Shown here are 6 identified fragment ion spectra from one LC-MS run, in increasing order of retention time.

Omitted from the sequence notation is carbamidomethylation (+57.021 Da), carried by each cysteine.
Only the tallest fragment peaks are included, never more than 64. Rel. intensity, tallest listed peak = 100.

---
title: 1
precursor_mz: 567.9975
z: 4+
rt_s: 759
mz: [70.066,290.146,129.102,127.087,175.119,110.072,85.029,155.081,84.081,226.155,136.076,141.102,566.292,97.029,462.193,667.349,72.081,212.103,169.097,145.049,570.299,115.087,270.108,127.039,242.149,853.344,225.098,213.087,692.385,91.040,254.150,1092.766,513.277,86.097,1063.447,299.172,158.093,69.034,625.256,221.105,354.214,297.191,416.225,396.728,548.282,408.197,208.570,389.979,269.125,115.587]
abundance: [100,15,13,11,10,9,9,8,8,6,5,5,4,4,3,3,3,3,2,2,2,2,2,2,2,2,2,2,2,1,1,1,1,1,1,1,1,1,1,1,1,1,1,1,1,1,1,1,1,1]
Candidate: APKPDGPGGGPGGSHM[+15.9949]GGNYGDDR
Certainty: strong
Peak labels: immonium P at 70.066, immonium K-NH3 at 84.081, immonium H at 110.072, internal GP-CO at 127.087, immonium Y at 136.076, a2+ at 141.102, internal GP at 155.081, y1-NH3+ at 158.093, b2+ at 169.097, y1+ at 175.119, internal GPG at 212.103, internal PD at 213.087, internal SH at 225.098, internal PK at 226.155, internal GPGG at 269.125, internal PDG at 270.108, y2+ at 290.146, b3+ at 297.191, y4+ at 462.193, b6-H2O+ at 548.282, b6+ at 566.292, y5+ at 625.256, y8+ at 853.344

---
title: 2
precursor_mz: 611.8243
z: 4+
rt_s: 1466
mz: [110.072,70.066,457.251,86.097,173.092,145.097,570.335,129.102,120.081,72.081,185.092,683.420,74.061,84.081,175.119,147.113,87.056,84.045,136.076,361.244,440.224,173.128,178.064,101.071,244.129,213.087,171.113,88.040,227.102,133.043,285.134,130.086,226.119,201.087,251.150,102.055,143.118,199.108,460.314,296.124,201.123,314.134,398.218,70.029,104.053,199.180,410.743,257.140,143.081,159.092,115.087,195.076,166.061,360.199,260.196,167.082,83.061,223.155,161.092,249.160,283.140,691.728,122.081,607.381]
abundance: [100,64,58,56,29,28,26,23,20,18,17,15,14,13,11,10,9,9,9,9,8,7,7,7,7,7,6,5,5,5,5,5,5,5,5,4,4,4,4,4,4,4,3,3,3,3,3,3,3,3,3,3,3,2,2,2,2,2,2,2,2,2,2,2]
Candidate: DPTSNKQQRPVPEFHLLPGQR
Certainty: strong
Peak labels: immonium P at 70.066, immonium V at 72.081, immonium T at 74.061, immonium E-H2O at 84.045, immonium K-NH3 at 84.081, immonium L/I at 86.097, immonium N at 87.056, a1+ at 88.040, immonium Q at 101.071, immonium E at 102.055, immonium H at 110.072, immonium F at 120.081, internal PT-CO at 171.113, y1+ at 175.119, a2+ at 185.092, b2-H2O+ at 195.076, internal PT at 199.108, b2+ at 213.087, internal HL-CO at 223.155, internal PE at 227.102, internal HL at 251.150, internal FH-CO at 257.140, internal PGQ at 283.140, internal FH at 285.134, b3-H2O+ at 296.124, b3+ at 314.134, y3+ at 360.199, internal FHL at 398.218, y7++ at 410.743, y4-NH3+ at 440.224, y4+ at 457.251, y5+ at 570.335, y6+ at 683.420

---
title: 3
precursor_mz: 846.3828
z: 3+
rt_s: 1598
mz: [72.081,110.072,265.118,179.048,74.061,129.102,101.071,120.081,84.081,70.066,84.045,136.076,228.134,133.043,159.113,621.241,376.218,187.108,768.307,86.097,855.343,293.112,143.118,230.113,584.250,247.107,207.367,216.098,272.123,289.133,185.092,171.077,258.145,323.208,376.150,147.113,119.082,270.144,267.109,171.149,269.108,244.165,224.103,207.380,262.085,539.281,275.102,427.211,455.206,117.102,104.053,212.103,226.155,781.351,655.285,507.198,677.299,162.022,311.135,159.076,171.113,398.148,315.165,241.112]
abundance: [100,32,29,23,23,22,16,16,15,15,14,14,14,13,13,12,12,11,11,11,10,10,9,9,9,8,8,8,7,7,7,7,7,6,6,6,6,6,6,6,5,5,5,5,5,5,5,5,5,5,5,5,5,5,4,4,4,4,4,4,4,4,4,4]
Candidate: EYTCKVTQGTTSVVQSFNRGDC
Certainty: strong
Peak labels: immonium V at 72.081, immonium T at 74.061, immonium E-H2O at 84.045, immonium K-NH3 at 84.081, immonium Q at 101.071, immonium F at 120.081, immonium C(cam) at 133.043, immonium Y at 136.076, y1+ at 179.048, a2+ at 265.118, b2-H2O+ at 275.102, b2+ at 293.112, internal VQS at 315.165, b3-H2O+ at 376.150, y4+ at 507.198, y5+ at 621.241, y6+ at 768.307, b6+ at 781.351, y7+ at 855.343

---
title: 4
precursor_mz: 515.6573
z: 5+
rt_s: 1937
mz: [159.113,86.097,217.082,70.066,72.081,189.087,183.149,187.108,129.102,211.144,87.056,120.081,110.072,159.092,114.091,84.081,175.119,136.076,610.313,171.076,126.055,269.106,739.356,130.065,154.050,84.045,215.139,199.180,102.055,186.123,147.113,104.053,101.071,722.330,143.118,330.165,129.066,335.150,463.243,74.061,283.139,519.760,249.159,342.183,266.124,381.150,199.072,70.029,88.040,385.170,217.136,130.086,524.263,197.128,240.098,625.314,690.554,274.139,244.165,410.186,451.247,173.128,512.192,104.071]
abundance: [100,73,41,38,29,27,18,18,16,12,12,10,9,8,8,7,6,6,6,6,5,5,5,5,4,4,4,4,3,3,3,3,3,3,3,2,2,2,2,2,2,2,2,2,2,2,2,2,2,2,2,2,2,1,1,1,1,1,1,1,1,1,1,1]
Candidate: SVSELPIMHQDWLNGKEFKCR
Certainty: strong
Peak labels: immonium P at 70.066, immonium V at 72.081, immonium E-H2O at 84.045, immonium K-NH3 at 84.081, immonium L/I at 86.097, immonium N at 87.056, immonium D at 88.040, immonium Q at 101.071, immonium E at 102.055, immonium M at 104.053, immonium H at 110.072, immonium F at 120.081, immonium W at 159.092, a2+ at 159.113, y1+ at 175.119, internal LP-CO at 183.149, internal GK at 186.123, b2+ at 187.108, internal SE-CO at 189.087, internal SE-H2O at 199.072, internal LP at 211.144, internal SE at 217.082, internal HQ at 266.124, internal MH at 269.106, b3+ at 274.139, internal SEL at 330.165, y2+ at 335.150, internal PIM at 342.183, internal HQD at 381.150, b4-H2O+ at 385.170, y3+ at 463.243, internal MHQD at 512.192, y8++ at 519.760, y4+ at 610.313, y5-NH3+ at 722.330, y5+ at 739.356

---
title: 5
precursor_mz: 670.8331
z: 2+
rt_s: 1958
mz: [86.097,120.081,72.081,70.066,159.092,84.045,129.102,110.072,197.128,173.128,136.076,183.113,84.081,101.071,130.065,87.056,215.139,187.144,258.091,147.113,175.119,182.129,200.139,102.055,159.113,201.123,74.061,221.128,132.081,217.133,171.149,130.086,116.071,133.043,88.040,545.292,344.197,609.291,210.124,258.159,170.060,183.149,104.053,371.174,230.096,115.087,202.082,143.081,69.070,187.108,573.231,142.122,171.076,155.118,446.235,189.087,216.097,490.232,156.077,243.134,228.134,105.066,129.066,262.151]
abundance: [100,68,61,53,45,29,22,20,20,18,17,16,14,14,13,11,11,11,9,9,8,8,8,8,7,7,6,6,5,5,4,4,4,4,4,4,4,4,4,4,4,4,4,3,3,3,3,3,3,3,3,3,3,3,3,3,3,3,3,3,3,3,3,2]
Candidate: ITFPCISDM[+15.9949]IK
Certainty: strong
Peak labels: immonium P at 70.066, immonium T at 74.061, immonium K-NH3 at 84.081, immonium L/I at 86.097, immonium D at 88.040, immonium M at 104.053, immonium F at 120.081, y1-H2O+ at 129.102, y1-NH3+ at 130.086, immonium C(cam) at 133.043, y1+ at 147.113, a2+ at 187.144, b2-H2O+ at 197.128, b2+ at 215.139, b3-H2O+ at 344.197, internal PCI at 371.174, y8++ at 490.232, y5-CH4SO+ at 545.292, internal PCISD at 573.231, y5+ at 609.291

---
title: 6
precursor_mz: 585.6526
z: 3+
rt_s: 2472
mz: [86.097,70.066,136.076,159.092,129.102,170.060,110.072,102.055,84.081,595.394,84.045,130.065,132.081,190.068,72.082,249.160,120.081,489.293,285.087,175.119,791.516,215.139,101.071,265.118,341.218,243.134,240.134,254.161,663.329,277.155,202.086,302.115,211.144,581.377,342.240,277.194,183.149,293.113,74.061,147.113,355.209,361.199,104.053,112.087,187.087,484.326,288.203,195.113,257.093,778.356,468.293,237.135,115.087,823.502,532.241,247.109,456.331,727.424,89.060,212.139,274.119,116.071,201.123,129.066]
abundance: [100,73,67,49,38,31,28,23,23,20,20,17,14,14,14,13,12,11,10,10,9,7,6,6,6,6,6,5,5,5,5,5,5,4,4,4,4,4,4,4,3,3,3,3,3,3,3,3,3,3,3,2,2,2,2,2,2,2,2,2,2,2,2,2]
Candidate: WDMFLRDPVPRPLL
Certainty: strong
Peak labels: immonium P at 70.066, immonium V at 72.082, immonium L/I at 86.097, immonium M at 104.053, immonium R-NH3 at 112.087, immonium F at 120.081, immonium W at 159.092, a2+ at 274.119, b2+ at 302.115, y3+ at 342.240, y5+ at 595.394, y12++ at 727.424, y7+ at 791.516

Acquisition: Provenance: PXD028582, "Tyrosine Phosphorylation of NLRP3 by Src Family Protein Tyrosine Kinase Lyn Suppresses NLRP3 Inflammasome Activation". The biological material was derived from Mus musculus. Digestion protease: trypsin. These spectra were measured on Q Exactive HF.